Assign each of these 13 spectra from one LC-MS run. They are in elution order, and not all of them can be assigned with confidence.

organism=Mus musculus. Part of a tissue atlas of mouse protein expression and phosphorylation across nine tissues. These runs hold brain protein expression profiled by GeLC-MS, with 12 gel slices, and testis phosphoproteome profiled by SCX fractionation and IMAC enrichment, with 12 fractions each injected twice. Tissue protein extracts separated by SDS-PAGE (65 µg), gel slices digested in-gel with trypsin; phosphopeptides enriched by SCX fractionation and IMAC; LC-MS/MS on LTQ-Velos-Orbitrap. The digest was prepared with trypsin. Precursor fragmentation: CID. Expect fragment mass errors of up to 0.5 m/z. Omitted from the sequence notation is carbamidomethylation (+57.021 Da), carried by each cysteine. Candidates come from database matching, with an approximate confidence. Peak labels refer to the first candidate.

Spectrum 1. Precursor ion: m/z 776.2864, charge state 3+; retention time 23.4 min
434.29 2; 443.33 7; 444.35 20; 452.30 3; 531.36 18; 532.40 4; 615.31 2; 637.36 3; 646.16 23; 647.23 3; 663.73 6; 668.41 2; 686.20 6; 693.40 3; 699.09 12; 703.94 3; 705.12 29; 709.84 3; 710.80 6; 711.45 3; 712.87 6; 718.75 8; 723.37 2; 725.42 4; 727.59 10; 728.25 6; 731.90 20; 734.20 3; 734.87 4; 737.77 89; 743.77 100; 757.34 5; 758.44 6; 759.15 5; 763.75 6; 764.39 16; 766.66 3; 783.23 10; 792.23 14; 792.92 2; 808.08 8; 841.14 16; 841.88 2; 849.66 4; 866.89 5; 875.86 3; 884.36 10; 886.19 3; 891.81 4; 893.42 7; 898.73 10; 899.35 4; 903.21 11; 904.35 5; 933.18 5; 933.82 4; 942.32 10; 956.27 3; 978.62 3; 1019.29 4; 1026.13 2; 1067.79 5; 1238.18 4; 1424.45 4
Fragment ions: 444.35: y4; 531.36: y5; 646.16: y6; 903.21: y8; 956.27: b9; 1238.18: b11; 1424.45: b13; 898.73: b16(2+); 942.32: b17(2+); 637.36: y12-98(2+); 723.37: y14-98(2+); 663.73: b13-98(2+); 727.59: b14-98(2+); 792.23: b15-98(2+); 849.66: b16-98(2+); 893.42: b17-98(2+); 841.14: b8 or b15(2+); 532.40: y5+i; 647.23: y6+i; 904.35: y8+i
Candidates, best first:
1) RQSS[Phospho]SSAGDS[Phospho]DGEQEDSPATR (35%)
2) RQSSS[Phospho]SAGDS[Phospho]DGEQEDSPATR (15%)
3) RQSSSS[Phospho]AGDS[Phospho]DGEQEDSPATR (10%)
4) RQS[Phospho]SSSAGDS[Phospho]DGEQEDSPATR (10%)
5) anything else (30%)
The site of the modification is ambiguous.

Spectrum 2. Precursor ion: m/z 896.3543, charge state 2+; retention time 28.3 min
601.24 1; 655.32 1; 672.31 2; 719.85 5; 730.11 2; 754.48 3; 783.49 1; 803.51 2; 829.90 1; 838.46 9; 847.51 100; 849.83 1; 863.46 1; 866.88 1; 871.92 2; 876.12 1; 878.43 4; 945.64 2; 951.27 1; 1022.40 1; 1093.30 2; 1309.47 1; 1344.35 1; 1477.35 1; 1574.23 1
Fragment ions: 719.85: y13(2+); 1344.35: b12; 754.48: y14-98(2+); 601.24: b6-98; 847.51: parent-98(2+)
Candidates, best first:
1) GES[Phospho]ESEAKGEMETEAK (90%)

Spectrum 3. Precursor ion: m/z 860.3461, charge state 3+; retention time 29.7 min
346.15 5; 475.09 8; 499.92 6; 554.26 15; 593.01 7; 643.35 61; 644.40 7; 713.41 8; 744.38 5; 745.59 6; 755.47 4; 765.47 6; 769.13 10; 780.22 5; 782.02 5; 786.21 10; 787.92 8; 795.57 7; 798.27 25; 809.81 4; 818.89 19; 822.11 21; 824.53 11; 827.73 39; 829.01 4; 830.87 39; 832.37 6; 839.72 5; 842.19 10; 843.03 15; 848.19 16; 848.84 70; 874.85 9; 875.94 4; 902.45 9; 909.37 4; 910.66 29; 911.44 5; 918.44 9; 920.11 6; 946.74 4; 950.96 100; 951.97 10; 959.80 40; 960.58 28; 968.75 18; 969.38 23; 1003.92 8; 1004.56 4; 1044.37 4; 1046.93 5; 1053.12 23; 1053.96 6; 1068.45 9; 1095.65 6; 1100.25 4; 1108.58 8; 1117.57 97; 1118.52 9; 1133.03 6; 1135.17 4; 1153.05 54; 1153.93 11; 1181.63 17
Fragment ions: 346.15: y4; 475.09: y5; 643.35: y7; 744.38: y8; 713.41: b7; 499.92: b9(2+); 593.01: b11(2+); 874.85: b15(2+); 918.44: b16(2+); 1053.12: b19(2+); 1117.57: b20(2+); 1153.05: b21(2+); 769.13: b21(3+); 1181.63: b22(2+); 830.87: b23(3+); 824.53: b8-18; 920.11: b17-98(2+); 959.80: b17-18(2+); 1003.92: b19-98(2+); 1068.45: b20-98(2+); 798.27: b23-98(3+); 968.75: b18-98(2+) or b17(2+); 827.73: parent-98(3+); 644.40: y7+i
Candidates, best first:
1) RVAEGTVERADS[Phospho]DS[Phospho]DSTPAEAGQA (50%)
2) RVAEGTVERADSDS[Phospho]DS[Phospho]TPAEAGQA (20%)
3) RVAEGTVERADS[Phospho]DSDS[Phospho]TPAEAGQA (10%)
4) RVAEGTVERADSDS[Phospho]DST[Phospho]PAEAGQA (5%)
5) anything else (15%)
The site of the modification is ambiguous.

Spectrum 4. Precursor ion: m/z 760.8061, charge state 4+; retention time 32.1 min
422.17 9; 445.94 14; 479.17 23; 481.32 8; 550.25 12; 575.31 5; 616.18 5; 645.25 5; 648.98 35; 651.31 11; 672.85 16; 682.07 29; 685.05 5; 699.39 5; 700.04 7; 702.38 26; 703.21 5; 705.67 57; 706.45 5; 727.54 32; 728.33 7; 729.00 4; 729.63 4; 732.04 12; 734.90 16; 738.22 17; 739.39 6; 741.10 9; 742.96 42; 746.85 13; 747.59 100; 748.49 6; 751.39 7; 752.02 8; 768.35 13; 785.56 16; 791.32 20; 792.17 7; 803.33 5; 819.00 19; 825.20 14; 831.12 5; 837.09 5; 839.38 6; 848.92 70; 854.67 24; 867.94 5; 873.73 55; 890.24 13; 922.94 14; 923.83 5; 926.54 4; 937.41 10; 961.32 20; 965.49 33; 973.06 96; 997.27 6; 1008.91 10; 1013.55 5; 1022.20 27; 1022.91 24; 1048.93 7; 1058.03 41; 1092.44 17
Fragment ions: 422.17: y3; 479.17: y4; 550.25: y5; 651.31: y6; 839.38: y8; 926.54: y9; 937.41: b17(2+); 973.06: b18(2+); 648.98: b18(3+); 682.07: b19(3+); 1058.03: b20(2+); 705.67: b20(3+); 734.90: b21(3+); 873.73: b26(3+); 1008.91: b20-98(2+); 1092.44: b21-18(2+); 738.22: y7 or b8-98; 890.24: b9-17 or b27-98(3+)
Candidates, best first:
1) AGEKGES[Phospho]PACSDHES[Phospho]GNAVASTSTAGFQK (65%)
2) AGEKGES[Phospho]PACS[Phospho]DHESGNAVASTSTAGFQK (25%)
The site of the modification is ambiguous.

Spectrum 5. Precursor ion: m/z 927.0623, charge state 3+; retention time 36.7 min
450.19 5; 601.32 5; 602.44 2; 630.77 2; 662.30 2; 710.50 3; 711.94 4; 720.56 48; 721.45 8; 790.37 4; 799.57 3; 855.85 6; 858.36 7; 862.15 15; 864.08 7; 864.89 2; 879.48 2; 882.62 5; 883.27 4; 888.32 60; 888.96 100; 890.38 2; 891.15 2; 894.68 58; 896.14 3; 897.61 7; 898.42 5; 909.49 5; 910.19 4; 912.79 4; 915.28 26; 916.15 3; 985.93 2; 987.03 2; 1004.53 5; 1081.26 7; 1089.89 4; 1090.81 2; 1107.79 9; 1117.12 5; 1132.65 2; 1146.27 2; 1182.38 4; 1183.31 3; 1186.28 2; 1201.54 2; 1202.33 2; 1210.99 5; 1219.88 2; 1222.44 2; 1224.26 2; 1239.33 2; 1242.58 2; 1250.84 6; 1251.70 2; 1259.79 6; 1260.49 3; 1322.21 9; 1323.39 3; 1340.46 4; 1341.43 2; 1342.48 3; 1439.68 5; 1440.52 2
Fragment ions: 601.32: y5; 890.38: y7; 1004.53: y8; 1439.68: y12; 720.56: y12(2+); 799.57: y14(2+); 897.61: y16(2+); 1182.38: b9; 1340.46: b11; 450.19: b4-98; 1242.58: b11-98; 888.32: b15(2+) or b7-98; 1107.79: y19-18(2+) or y19-17(2+); 894.68: parent-98(3+); 602.44: y5+i; 1183.31: b9+i; 1341.43: b11+i; 1440.52: y12+i
Candidates, best first:
1) SRS[Phospho]HPCT[Phospho]PVGTPPLQNCEPIESR (50%)
2) S[Phospho]RSHPCT[Phospho]PVGTPPLQNCEPIESR (30%)
3) SRSHPCT[Phospho]PVGT[Phospho]PPLQNCEPIESR (5%)
The site of the modification is ambiguous.

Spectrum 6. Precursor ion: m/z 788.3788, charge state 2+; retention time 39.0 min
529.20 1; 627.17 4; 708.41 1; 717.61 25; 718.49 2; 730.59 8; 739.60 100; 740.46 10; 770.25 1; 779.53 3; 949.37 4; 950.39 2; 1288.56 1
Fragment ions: 627.17: y5; 529.20: y5-98; 739.60: parent-98(2+); 779.53: parent-18(2+)
Candidates, best first:
1) TYSLGSALRPS[Phospho]TSR (25%)
2) TYSLGSALRPSTS[Phospho]R (25%)
3) TYSLGSALRPST[Phospho]SR (10%)
4) anything else (40%)
The site of the modification is ambiguous.

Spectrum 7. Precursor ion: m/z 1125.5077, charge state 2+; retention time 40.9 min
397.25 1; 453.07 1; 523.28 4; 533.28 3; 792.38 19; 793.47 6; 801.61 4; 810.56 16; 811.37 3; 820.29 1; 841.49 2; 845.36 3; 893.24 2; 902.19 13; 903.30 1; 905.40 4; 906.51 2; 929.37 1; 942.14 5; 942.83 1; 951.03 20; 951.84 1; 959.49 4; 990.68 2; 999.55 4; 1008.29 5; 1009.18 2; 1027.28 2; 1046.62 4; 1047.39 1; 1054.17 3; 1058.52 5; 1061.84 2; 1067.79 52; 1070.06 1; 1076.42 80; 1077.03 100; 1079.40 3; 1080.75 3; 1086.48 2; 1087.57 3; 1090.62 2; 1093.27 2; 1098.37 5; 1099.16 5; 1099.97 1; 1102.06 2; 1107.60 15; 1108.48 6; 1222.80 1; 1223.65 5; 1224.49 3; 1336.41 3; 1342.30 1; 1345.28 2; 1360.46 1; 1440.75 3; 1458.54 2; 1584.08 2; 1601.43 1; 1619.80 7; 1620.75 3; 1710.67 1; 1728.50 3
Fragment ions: 523.28: y4; 792.38: y7; 905.40: y8; 1223.65: y12; 1619.80: y16; 810.56: y16(2+); 951.03: y18(2+); 1458.54: b14; 902.19: y18-98(2+); 959.49: y19-98(2+); 533.28: b5-98; 929.37: b9-98; 1710.67: b17-17; 1076.42: parent-98(2+); 793.47: y7+i; 906.51: y8+i; 1224.49: y12+i; 1620.75: y16+i
Candidates, best first:
1) SFDNS[Phospho]PGELGSSSLPTAGYKR (99%)

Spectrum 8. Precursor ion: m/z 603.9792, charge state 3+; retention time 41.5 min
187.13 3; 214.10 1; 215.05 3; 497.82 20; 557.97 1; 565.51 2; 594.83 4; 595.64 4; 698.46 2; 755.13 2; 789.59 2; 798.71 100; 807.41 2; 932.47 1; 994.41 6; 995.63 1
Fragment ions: 798.71: y14(2+); 215.05: b2; 497.82: y13-18(3+); 789.59: y14-18(2+); 187.13: a2
Candidates, best first:
1) TISINS[Phospho]PKAPAFQTVR (80%)
2) TISINSPKAPAFQT[Phospho]VR (5%)
3) anything else (15%)
The site of the modification is ambiguous.

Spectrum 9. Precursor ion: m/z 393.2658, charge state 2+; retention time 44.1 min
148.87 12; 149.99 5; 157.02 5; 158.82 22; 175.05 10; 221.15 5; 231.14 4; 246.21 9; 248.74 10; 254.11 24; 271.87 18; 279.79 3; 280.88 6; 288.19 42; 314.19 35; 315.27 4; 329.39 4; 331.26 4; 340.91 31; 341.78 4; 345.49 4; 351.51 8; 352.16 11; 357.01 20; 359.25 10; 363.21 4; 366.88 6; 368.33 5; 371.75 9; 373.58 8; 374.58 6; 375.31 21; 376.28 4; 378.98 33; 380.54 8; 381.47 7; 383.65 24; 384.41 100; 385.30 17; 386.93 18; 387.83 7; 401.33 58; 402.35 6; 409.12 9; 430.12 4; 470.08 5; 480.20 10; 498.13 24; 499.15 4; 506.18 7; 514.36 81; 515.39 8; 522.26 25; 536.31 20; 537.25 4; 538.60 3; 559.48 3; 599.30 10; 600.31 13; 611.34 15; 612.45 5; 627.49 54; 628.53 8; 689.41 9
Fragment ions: 175.05: y1; 288.19: y2; 401.33: y3; 514.36: y4; 627.49: y5; 314.19: y5(2+); 158.82: b2; 498.13: b5; 611.34: b6; 157.02: y1-18; 254.11: b3-18; 480.20: b5-18; 384.41: parent-18(2+); 402.35: y3+i; 499.15: b5+i; 515.39: y4+i; 612.45: b6+i; 628.53: y5+i
Candidates, best first:
1) ASILLIR (98%)

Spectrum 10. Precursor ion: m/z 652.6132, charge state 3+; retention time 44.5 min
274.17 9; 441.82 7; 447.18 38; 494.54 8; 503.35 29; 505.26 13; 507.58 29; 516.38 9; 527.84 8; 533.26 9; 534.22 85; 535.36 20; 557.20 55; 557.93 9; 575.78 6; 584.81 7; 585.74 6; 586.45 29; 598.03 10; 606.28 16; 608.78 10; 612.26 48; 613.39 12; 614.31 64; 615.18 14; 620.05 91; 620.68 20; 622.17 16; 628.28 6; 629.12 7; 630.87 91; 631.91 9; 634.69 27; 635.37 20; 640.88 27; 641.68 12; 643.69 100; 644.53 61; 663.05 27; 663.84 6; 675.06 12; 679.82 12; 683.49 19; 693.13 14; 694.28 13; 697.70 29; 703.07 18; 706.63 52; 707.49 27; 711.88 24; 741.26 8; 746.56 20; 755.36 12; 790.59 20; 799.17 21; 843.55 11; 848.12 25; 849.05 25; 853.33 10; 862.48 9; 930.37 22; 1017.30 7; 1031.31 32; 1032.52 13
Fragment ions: 447.18: y4; 534.22: y5; 503.35: y9(2+); 584.81: y10(2+); 706.63: y12(2+); 790.59: y13(2+); 848.12: y14(2+); 640.88: b6; 711.88: b12(2+); 755.36: b13(2+); 629.12: y6-18; 575.78: y10-18(2+); 741.26: y13-98(2+); 505.26: b9-98(2+); 606.28: b11-98(2+); 620.05: parent-98(3+); 535.36: y5+i; 641.68: b6+i
Candidates, best first:
1) GGFDS[Phospho]PFYRDSLSGSQR (90%)
2) GGFDSPFYRDS[Phospho]LSGSQR (10%)
The site of the modification is ambiguous.

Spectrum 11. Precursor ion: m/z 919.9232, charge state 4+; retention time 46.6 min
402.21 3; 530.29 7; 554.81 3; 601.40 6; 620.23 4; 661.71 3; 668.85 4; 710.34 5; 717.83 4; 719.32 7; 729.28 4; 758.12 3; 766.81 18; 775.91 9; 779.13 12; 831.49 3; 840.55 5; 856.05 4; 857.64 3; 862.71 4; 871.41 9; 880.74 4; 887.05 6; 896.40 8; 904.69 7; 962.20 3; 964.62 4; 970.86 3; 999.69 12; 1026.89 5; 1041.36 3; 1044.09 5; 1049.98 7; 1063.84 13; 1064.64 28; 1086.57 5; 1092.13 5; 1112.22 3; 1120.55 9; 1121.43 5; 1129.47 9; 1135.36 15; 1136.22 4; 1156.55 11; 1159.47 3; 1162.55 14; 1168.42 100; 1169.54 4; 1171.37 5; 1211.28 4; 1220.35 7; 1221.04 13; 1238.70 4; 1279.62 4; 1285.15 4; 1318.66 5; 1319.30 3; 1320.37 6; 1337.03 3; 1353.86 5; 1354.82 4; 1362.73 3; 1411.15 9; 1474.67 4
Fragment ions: 402.21: y3; 530.29: y4; 601.40: y5; 729.28: y6; 857.64: y7; 999.69: y17(2+); 1063.84: y18(2+); 1120.55: y19(2+); 1285.15: y22(2+); 779.13: b7; 719.32: b14(2+); 775.91: b15(2+); 1026.89: b19(2+); 1474.67: b27(2+); 1168.42: b32(3+); 1238.70: b13-98; 766.81: b15-18(2+); 856.05: b17-98(2+); 1162.55: y20-17(2+) or y20-18(2+)
Candidates, best first:
1) RGNNS[Phospho]AVGSNADLTIEEDEEEEPVALQQAQQVR (60%)
2) RGNNSAVGS[Phospho]NADLTIEEDEEEEPVALQQAQQVR (35%)
The site of the modification is ambiguous.

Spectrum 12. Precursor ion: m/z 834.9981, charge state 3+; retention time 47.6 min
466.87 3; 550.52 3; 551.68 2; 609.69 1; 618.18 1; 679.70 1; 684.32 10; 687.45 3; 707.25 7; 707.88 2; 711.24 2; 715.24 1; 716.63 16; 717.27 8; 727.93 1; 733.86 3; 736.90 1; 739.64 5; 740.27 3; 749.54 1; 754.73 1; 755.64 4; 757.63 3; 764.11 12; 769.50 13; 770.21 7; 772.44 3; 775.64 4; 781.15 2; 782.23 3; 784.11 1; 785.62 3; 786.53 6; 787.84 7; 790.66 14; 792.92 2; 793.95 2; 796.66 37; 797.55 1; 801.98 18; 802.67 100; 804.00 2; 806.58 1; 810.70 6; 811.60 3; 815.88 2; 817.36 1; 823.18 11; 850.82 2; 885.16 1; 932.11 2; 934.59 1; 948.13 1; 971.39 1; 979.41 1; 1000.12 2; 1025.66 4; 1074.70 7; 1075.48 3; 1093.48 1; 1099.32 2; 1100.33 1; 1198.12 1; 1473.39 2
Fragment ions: 466.87: y7(2+); 1099.32: y8; 1074.70: y17(2+); 716.63: y17(3+); 772.44: y18(3+); 687.45: y11-98(2+); 1025.66: y17-98(2+); 684.32: y16(3+) or y17-98(3+); 802.67: parent-98(3+); 1100.33: y8+i
Candidates, best first:
1) STS[Phospho]PHDVDLCLVS[Phospho]PCEFSHR (55%)
2) S[Phospho]TSPHDVDLCLVS[Phospho]PCEFSHR (35%)
3) ST[Phospho]SPHDVDLCLVS[Phospho]PCEFSHR (10%)
The site of the modification is ambiguous.

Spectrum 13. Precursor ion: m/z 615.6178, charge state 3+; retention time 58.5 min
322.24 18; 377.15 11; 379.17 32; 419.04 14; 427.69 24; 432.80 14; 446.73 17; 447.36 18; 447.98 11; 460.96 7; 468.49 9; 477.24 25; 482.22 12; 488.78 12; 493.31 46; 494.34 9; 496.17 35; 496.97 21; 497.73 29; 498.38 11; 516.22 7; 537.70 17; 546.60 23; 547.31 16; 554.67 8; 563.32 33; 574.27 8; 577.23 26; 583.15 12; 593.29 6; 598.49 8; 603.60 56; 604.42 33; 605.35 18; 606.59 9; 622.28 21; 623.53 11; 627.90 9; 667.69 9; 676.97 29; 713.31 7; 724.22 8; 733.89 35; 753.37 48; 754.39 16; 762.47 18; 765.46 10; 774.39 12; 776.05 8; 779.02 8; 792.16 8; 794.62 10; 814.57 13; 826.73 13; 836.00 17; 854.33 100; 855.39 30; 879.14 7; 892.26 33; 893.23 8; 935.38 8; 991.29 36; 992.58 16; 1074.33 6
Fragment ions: 322.24: y2; 379.17: y3; 493.31: y4; 622.28: y5; 753.37: y6; 377.15: y6(2+); 854.33: y7; 427.69: y7(2+); 477.24: y8(2+); 593.29: b5; 892.26: b7; 446.73: b7(2+); 991.29: b8; 496.17: b8(2+); 546.60: b9(2+); 676.97: b11(2+); 733.89: b12(2+); 762.47: b13(2+); 836.00: b14(2+); 774.39: y13-98(2+); 1074.33: b9-18; 497.73: b9-98(2+); 563.32: b10-98(2+); 627.90: b11-98(2+); 713.31: b13-98(2+); 583.15: parent-98(3+); 494.34: y4+i; 754.39: y6+i; 855.39: y7+i; 893.23: b7+i
Candidates, best first:
1) AKT[Phospho]PDWLVTMENGFR (99%)